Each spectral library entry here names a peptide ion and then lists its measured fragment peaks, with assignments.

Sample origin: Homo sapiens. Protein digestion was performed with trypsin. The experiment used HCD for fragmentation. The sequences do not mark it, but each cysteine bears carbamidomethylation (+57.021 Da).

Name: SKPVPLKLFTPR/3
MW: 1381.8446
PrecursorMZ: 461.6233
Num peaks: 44
102.056 2
110.072 2
120.081 6 immonium F
129.102 100
136.076 5
147.113 1
169.134 26 internal PV-CO
171.113 2
175.119 3 y1+
183.149 5 internal PL-CO
197.129 14 internal PV
198.124 5 b2-H2O+
199.108 3 b2-NH3+
211.144 4 internal PL
216.134 12 b2+
233.165 1
260.197 1
272.171 2 y2+
339.240 4 internal PLK
359.028 7
359.853 1
373.220 4 y3+
381.238 4 y6++
389.913 1 y10+++
405.248 2
429.089 6
429.731 1
432.780 2
452.323 2 internal PLKL
463.261 2
469.242 1
486.306 57 y8++
520.288 10 y4+
535.841 4 y9++
545.826 3
584.367 9 y10++
584.869 9 y10++ isotope
601.845 1
633.372 13 y5+
761.468 9 y6+
874.547 3 y7+
971.604 25 y8+
1112.787 1
1175.625 1
Posterior probability: 98%

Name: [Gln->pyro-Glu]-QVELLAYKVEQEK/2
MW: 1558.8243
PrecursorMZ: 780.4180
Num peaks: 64
101.071 11 immonium Q
102.055 25 immonium E
110.072 28
120.081 39
129.102 76 y1-H2O+
130.065 12
130.086 26 y1-NH3+
136.076 55 immonium Y
147.113 25 y1+
175.120 24
183.113 29 a2+
185.092 8
185.129 7 internal LA
187.144 7
197.128 13
199.181 11 internal LL-CO
200.140 7
201.123 16 internal VE-CO
207.113 9 internal AY-CO
211.108 43 b2+
211.144 8
215.139 18 internal EL-CO
225.123 7 internal EL-H2O
227.102 13
227.175 8 internal LL
228.135 7
229.118 9 internal VE
235.108 7 internal AY
240.099 12
240.134 10
243.134 37 internal EL
258.145 16 y2-H2O+
276.156 9 y2+
292.166 7 internal YK
312.154 13 a3+
340.150 100 b3+
357.176 7 internal VEQ
386.202 14 y3-H2O+
387.189 12 y3-NH3+
404.216 11 y3+
407.229 8
425.239 33 a4+
435.224 6 b4-H2O+
453.234 83 b4+
462.269 8 internal AYKV
497.764 9 y8++
515.247 15 y4-H2O+
533.256 31 y4+
554.308 13 y9++
566.319 32 b5+
591.314 9
610.848 7 y10++
614.314 9 y5-H2O+
632.326 38 y5+
637.355 15 b6+
644.373 9
759.391 6
760.422 37 y6+
777.373 7
848.417 8
923.482 48 y7+
994.520 77 y8+
1018.484 11
1107.604 28 y9+
Posterior probability: 99%

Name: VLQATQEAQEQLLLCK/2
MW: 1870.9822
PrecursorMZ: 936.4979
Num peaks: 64
101.072 70 immonium Q
120.081 51
129.103 59 y1-H2O+
130.087 19 y1-NH3+
131.118 48
133.043 18 immonium C(cam)
136.076 49
147.113 24 y1+
155.082 19
157.098 15
175.120 36
183.149 28
185.165 55 a2+
199.108 19
200.103 32
210.026 16
211.144 22
212.103 10
213.160 43 b2+
225.123 23
228.134 10
230.113 17
242.150 50
243.133 17
254.114 20
258.109 26
274.121 10
283.142 31
284.125 26
298.176 17
301.151 17 internal QAT
303.214 15
307.143 100 y2+
329.145 18 internal QEA
341.146 21 internal TQE-H2O
341.219 47 b3+
359.157 18 internal TQE
369.224 32
413.169 19
420.227 59 y3+
533.314 46 y4+
590.286 14
613.347 97
646.393 18 y5+
860.410 16
903.487 21 y7+
912.447 32
913.466 34
914.450 23
976.459 18
977.461 19
985.504 15
1005.520 56
1031.544 19 y8+
1092.567 29
1102.588 27 y9+
1179.595 37
1231.629 31 y10+
1269.634 34
1270.624 39
1275.626 24
1460.717 17 y12+
1531.755 16 y13+
1628.778 18
Posterior probability: 99%

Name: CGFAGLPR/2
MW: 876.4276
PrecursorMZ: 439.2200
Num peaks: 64
101.071 6
110.072 21
112.087 9 immonium R-NH3
115.087 13
116.017 7
116.071 6
120.081 100 immonium F
126.055 21
127.050 47
128.107 6
129.102 51
130.086 14
133.043 41 a1+
136.076 31
140.081 8
141.102 8
143.118 10
145.043 14
147.113 22
157.134 7
158.093 12 y1-NH3+
159.091 9
167.118 6
173.038 9
175.119 51 y1+
183.113 10
190.064 22 a2+
191.117 8 internal FA-CO
195.113 12
197.129 8
200.049 8 b2-H2O+
201.034 9
201.124 27
212.139 8
213.123 7
215.139 7
218.060 61 b2+
219.113 7 internal FA
226.155 8
228.135 13
244.166 27
255.145 67 y2-NH3+
272.172 40 y2+
276.134 11 internal GFA
283.142 6
288.203 15
297.133 8
320.105 7
325.127 7
337.133 7 a3+
341.218 51
348.099 7
365.128 43 b3+
376.194 22
426.178 10
430.213 7 precursor-H2O++
432.256 11
442.277 79 y4+
489.278 18
503.295 9
513.315 98 y5+
650.362 14
660.383 45 y6+
717.404 44 y7+
Posterior probability: 99%

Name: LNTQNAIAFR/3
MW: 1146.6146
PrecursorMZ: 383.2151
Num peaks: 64
120.082 19 immonium F
129.103 3
136.077 3
147.114 2
157.135 4 internal AI-CO
158.094 8 y1-NH3+
171.150 13
175.120 30 y1+
183.115 4
185.130 2 internal AI
190.099 4
191.119 9 internal AF-CO
199.146 4
211.109 3 b2-NH3+
212.105 2 internal TQ-H2O
216.100 3 internal NT
219.115 4 internal AF
226.084 2
228.136 10 b2+
230.115 6 internal TQ
233.166 5
243.111 2 internal QN
260.199 4
286.148 2
305.162 10 y2-NH3+
306.145 6
311.173 3 b3-H2O+
322.190 15 y2+
326.149 3 internal NTQ-H2O
327.128 3
328.200 2
329.183 7 b3+
344.158 5 internal NTQ
358.189 5
365.185 2
376.202 5 y3-NH3+
389.252 2
393.227 100 y3+
415.198 3 internal TQNA
439.234 6 b4-H2O+
457.245 6 b4+
482.312 2
483.260 3
489.286 2 y4-NH3+
504.282 5
506.312 44 y4+
529.241 2
536.254 2
537.238 2
553.277 5 b5-H2O+
554.262 7 b5-NH3+
565.339 16
571.288 14 b5+
577.351 6 y5+
580.276 3
597.304 4
607.288 3
608.272 4
617.366 2
624.317 3 b6-H2O+
625.302 6 b6-NH3+
642.326 7 b6+
664.409 6
691.394 5 y6+
Posterior probability: 99%